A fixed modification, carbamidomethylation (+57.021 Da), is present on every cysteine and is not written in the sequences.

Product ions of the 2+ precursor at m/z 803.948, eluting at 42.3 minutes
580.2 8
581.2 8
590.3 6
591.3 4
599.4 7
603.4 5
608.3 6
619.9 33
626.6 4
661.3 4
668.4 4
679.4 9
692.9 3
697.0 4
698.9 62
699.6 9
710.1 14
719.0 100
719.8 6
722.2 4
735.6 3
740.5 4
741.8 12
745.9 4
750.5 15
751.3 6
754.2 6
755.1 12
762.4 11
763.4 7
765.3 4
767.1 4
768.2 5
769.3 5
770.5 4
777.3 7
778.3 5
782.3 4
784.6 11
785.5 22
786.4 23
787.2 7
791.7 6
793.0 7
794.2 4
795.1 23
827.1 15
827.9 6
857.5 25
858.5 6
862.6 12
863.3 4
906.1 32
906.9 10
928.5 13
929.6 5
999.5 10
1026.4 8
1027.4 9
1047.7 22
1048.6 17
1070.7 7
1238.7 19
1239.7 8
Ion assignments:
a7	580.2
b7	608.3
y14++	619.9
b8	679.4
y16-H2O++	710.1
y16++	719.0
b9	750.5
b9 isotope	751.3
p-H2O++	795.1
y9	857.5
y9 isotope	858.5
y10	928.5
y10 isotope	929.6
y11	999.5
y14	1238.7
y14 isotope	1239.7
Candidates:
#1 VAPTPAAAAPVAAASSVR (0.99)
Molecular formula: C70H119N21O22
Theoretical neutral mass: 1605.8839 Da
Explained intensity: 40%
Backbone bonds with an ion: 5 of 17
Observed mass: 1605.881 Da

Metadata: Proteolysis: trypsin. Fragmentation was carried out by CID. The fragment scans are low resolution (about ±0.5 m/z).